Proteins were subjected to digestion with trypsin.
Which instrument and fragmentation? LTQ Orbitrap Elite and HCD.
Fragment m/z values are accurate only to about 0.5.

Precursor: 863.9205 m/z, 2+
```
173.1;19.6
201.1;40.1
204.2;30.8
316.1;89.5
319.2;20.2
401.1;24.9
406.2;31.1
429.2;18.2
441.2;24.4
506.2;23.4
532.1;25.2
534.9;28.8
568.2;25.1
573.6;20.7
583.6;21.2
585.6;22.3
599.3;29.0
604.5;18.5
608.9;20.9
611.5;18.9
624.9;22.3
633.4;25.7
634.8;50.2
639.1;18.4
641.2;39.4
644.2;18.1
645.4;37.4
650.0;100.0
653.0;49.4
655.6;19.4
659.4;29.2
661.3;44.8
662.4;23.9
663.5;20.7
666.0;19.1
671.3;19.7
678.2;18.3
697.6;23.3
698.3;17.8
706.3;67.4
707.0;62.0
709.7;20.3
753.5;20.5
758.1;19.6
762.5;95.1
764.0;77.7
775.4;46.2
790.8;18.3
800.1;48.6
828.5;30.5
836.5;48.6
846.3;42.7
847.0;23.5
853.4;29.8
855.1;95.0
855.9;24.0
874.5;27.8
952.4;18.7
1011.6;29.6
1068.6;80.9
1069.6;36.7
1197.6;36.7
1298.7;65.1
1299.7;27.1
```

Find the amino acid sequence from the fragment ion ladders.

Neutral precursor mass: 1725.826 Da, from m/z 863.9205 at charge 2+.

y series, C-terminal end first, starting from the mass of water plus a proton (19.018):
y2 204.2: +185.2 = a gap (could be A + N, or G + K/Q, in either order)
y3 319.2: +115.0 = D
y4 406.2: +87.0 = S
y6 661.3: +255.1 = a gap (could be R + V, in either order)
y7 775.4: +114.1 = N
y8 874.5: +99.1 = V
y9 1011.6: +137.1 = H
y10 1068.6: +57.0 = G
y11 1197.6: +129.0 = E
y12 1298.7: +101.1 = T
Step from the last y ion to MH+: 428.1 = an open gap

The b ions, taken from the N-terminus, build up from a proton (1.007):
b2 201.1: +200.1 = a gap (could be A + E, or C + P, or L/I + S, or T + V, in either order)
b3 316.1: +115.0 = D
b4 429.2: +113.1 = L/I
b6 659.4: +230.2 = a gap (could be D + D, or E + T, or M + V, in either order)
b8 853.4: +194.0 = a gap (could be G + H, or P + P, in either order)
b9 952.4: +99.0 = V

Reading, N- to C-terminus: [200.1]DLTEGHVN[255.1]SD[185.2] (unresolved stretches are given as masses). Each L may be isoleucine.

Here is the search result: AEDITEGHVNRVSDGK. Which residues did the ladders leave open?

200.1: AE, 200.080 by calculation
255.1: RV, 255.170 by calculation
185.2: GK, 185.116 by calculation
The peptide's calculated mass is 1725.828 Da.

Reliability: 0.99
Assigned peaks: y12 2+ = 650.0, b14 2+ = 762.5, precursor-H2O 2+ = 855.1, b3 = 316.1, y10 = 1068.6, y14 2+ = 764.0, y13 2+ = 706.3, y12 = 1298.7, y7 = 775.4, y6 = 661.3, b2 = 201.1, b6-H2O = 641.2, y10 M+1 = 1069.6, y11 = 1197.6, y4 = 406.2, y2 = 204.2, y15 2+ = 828.5, b8 = 853.4, y9 = 1011.6, b6 = 659.4, y11 2+ = 599.3, y10 2+ = 534.9, y8 = 874.5, y12 M+1 = 1299.7, y6 M+1 = 662.4, y9 2+ = 506.2, y13-H2O 2+ = 697.6, y3 = 319.2, a2 = 173.1, b9 = 952.4, b4 = 429.2